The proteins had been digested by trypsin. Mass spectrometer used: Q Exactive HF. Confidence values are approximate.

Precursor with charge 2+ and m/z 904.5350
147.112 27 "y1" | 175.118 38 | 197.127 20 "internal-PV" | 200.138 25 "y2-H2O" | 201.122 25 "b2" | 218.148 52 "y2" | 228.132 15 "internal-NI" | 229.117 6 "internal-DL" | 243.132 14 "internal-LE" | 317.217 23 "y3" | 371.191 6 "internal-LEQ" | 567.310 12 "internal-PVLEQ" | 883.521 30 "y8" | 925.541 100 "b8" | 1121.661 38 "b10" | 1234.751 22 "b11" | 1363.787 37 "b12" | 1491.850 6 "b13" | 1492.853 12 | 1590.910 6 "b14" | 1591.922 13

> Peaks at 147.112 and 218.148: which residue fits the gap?
It works out to 71.036, which fits alanine (A) (residue mass 71.037).

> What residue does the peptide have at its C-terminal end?
Residue: lysine (K).

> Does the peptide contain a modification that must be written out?
No reportable modification.

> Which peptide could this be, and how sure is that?
ISNIRDLLPVLEQVAK - 99%